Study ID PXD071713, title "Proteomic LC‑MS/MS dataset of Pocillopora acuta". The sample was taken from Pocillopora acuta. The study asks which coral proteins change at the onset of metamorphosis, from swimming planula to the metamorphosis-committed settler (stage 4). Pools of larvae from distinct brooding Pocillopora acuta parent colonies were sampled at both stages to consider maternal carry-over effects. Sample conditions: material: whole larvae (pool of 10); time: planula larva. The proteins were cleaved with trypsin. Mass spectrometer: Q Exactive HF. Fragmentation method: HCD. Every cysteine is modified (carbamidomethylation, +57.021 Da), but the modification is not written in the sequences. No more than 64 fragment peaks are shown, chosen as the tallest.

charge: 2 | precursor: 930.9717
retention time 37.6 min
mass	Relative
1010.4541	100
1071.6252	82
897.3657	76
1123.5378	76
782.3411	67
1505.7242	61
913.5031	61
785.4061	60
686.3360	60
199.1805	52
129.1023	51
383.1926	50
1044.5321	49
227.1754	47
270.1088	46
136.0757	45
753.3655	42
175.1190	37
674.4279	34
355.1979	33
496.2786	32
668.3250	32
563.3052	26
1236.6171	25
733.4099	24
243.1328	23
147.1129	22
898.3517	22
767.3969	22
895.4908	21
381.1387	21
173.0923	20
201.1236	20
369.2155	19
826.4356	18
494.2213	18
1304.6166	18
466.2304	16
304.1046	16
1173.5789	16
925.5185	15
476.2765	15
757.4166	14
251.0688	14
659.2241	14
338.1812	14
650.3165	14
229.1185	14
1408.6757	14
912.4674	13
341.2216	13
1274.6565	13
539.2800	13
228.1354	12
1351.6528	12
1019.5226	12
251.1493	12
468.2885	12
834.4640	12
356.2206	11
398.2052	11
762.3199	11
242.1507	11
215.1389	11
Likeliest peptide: LLEPGDIIIDGGNSEYR, 99%
Theoretical neutral mass: 1859.9265 Da; Mass error: +1.3 ppm; Share of listed intensity explained: 43%; Bond coverage: 11 of 16; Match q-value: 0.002; Protein: 6-phosphogluconate dehydrogenase, decarboxylating (PMEA_00016670, A0AAU9VSZ5); Position in protein: 109-125; Termini: one end was not made by the enzyme; Order not shown by the fragments: G11-E15
What each peak is: 175.1190: y1; 338.1812: y2; 782.3411: y7; 897.3657: y8; 1010.4541: y9; 1123.5378: y10; 1236.6171: y11; 1351.6528: y12; 1408.6757: y13; 1505.7242: y14; 753.3655: y14++; 227.1754: b2; 356.2206: b3; 199.1805: a2; 270.1088: int. PGD; 383.1926: int. PGDI; 496.2786: int. PGDII; 136.0757: immonium Y